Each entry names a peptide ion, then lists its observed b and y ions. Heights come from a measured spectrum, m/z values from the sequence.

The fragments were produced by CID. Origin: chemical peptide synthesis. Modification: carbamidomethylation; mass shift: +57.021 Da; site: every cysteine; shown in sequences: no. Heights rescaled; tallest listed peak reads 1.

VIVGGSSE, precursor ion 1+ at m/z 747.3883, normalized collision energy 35
<peaks>
<235.092, 0.030> y2
<312.228, 0.010> b3
<322.124, 0.020> y3
<369.250, 0.060> b4
<379.146, 0.020> y4
<426.271, 0.110> b5
<436.167, 0.330> y5
<513.303, 0.220> b6
<535.236, 1.000> y6
<600.335, 0.180> b7
<648.320, 0.020> y7
</peaks>

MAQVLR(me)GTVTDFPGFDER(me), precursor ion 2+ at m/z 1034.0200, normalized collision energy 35
<peaks>
<318.177, 0.110> y2
<331.143, 0.010> b3
<637.294, 0.050> y5
<713.413, 0.030> b6
<734.347, 0.060> y6
<871.482, 0.010> b8
<875.435, 0.010> b16^2
<881.415, 0.760> y7
<932.981, 0.010> y16^2
<970.550, 0.050> b9
<996.442, 0.030> y8
<1071.598, 0.020> b10
<1097.490, 0.030> y9
<1186.625, 1.000> b11
<1196.558, 0.020> y10
<1297.606, 0.010> y11
<1333.693, 0.110> b12
<1354.627, 0.090> y12
<1487.767, 0.010> b14
<1634.836, 0.020> b15
<1749.863, 0.330> b16
<1878.906, 0.030> b17
</peaks>

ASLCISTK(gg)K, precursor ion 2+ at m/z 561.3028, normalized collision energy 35
<peaks>
<272.160, 0.030> b3
<289.169, 0.080> y4^2
<389.251, 0.110> y2
<425.726, 0.200> y6^2
<432.191, 0.190> b4
<482.268, 0.940> y7^2
<490.298, 0.250> y3
<525.784, 0.210> y8^2
<545.275, 0.160> b5
<577.330, 1.000> y4
<632.307, 0.320> b6
<690.414, 0.630> y5
<850.445, 0.540> y6
<963.529, 0.060> y7
<975.493, 0.110> b8
</peaks>

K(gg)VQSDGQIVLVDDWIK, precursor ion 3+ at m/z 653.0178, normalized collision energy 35
<peaks>
<260.197, 0.030> y2
<342.214, 0.130> b2
<388.203, 0.020> y6^2
<429.209, 0.050> b7^2
<444.745, 0.140> y7^2
<446.276, 0.070> y3
<470.272, 0.090> b3
<485.751, 0.560> b8^2
<494.279, 0.250> y8^2
<535.285, 0.680> b9^2
<550.821, 0.100> y9^2
<557.304, 0.020> b4
<561.303, 0.110> y4
<591.828, 0.740> b10^2
<614.850, 0.020> y10^2
<641.362, 0.300> b11^2
<643.361, 0.060> y11^2
<672.331, 0.050> b5
<676.330, 0.610> y5
<698.875, 0.090> b12^2
<729.353, 0.050> b6
<744.391, 0.030> y13^2
<756.389, 0.080> b13^2
<775.398, 1.000> y6
<808.420, 0.030> y14^2
<849.428, 0.140> b14^2
<857.411, 0.230> b7
<857.954, 0.080> y15^2
<888.483, 0.820> y7
<905.970, 0.290> b15^2
<970.495, 0.240> b8
<987.551, 0.280> y8
<1069.564, 0.110> b9
<1100.635, 0.020> y9
<1182.648, 0.010> b10
</peaks>

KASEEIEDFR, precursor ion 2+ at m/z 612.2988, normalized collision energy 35
<peaks>
<200.139, 0.010> b2
<287.171, 0.010> b3
<322.187, 0.970> y2
<416.214, 0.010> b4
<437.214, 0.030> y3
<545.257, 0.020> b5
<566.257, 0.040> y4
<658.341, 0.030> b6
<679.341, 0.060> y5
<787.383, 0.030> b7
<808.384, 0.060> y6
<902.410, 1.000> b8
<937.426, 0.030> y7
<1024.458, 0.130> y8
<1095.495, 0.160> y9
</peaks>

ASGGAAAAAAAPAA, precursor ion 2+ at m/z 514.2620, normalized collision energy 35
<peaks>
<258.145, 0.760> y3
<329.182, 0.630> y4
<344.156, 0.020> b5
<400.219, 0.190> y5
<415.194, 0.060> b6
<471.256, 0.530> y6
<486.231, 0.180> b7
<542.293, 0.190> y7
<557.268, 0.420> b8
<613.330, 0.080> y8
<628.305, 0.240> b9
<684.367, 0.040> y9
<699.342, 0.750> b10
<770.379, 1.000> b11
<867.432, 0.020> b12
<938.469, 0.040> b13
</peaks>

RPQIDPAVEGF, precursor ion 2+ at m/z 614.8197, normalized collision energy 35
<peaks>
<223.108, 0.120> y2
<254.161, 0.020> b2
<352.150, 0.200> y3
<354.195, 0.040> b6^2
<389.714, 0.020> b7^2
<439.248, 0.190> b8^2
<451.219, 0.070> y4
<495.304, 0.080> b4
<503.769, 0.580> b9^2
<522.256, 0.040> y5
<532.280, 1.000> b10^2
<610.331, 0.030> b5
<734.336, 0.040> y7
<778.421, 0.200> b7
<877.489, 0.770> b8
<975.478, 0.010> y9
<1006.532, 0.270> b9
<1063.553, 0.090> b10
</peaks>

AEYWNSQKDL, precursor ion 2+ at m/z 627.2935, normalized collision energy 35
<peaks>
<201.087, 0.070> b2
<247.129, 0.080> y2
<364.150, 0.080> b3
<375.224, 0.100> y3
<503.282, 0.040> y4
<504.233, 0.030> b8^2
<527.254, 0.300> y8^2
<550.230, 0.080> b4
<561.746, 1.000> b9^2
<590.314, 0.140> y5
<591.775, 0.050> y9^2
<664.273, 0.080> b5
<704.357, 0.190> y6
<751.305, 0.050> b6
<879.363, 0.100> b7
<890.437, 0.170> y7
<1007.458, 0.190> b8
<1053.500, 0.220> y8
<1122.485, 0.150> b9
</peaks>

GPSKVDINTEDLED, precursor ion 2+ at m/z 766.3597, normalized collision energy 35
<peaks>
<263.087, 0.085> y2
<370.208, 0.128> b4
<376.171, 0.106> y3
<456.743, 0.043> b9^2
<469.277, 0.149> b5
<491.198, 0.085> y4
<521.264, 0.043> b10^2
<578.778, 0.213> b11^2
<584.304, 0.298> b6
<620.241, 0.192> y5
<635.320, 0.255> b12^2
<689.323, 0.021> y12^2
<697.388, 1.000> b7
<699.841, 0.873> b13^2
<721.289, 0.404> y6
<737.849, 0.787> y13^2
<811.431, 0.319> b8
<835.332, 0.426> y7
<912.479, 0.234> b9
<948.416, 0.170> y8
<1041.521, 0.426> b10
<1063.443, 0.064> y9
<1156.548, 0.362> b11
<1162.511, 0.085> y10
<1269.632, 0.596> b12
<1290.606, 0.043> y11
<1377.638, 0.021> y12
</peaks>

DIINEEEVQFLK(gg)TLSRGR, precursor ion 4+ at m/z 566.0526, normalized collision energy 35
<peaks>
<229.118, 0.050> b2
<342.202, 0.010> b3
<522.817, 0.010> y8^2
<602.655, 0.020> y14^3
<640.669, 0.240> y15^3
<660.381, 0.030> y10^2
<678.364, 1.000> y16^3
<774.436, 0.020> y12^2
<838.958, 0.030> y13^2
<903.479, 0.030> y14^2
<960.500, 0.010> y15^2
</peaks>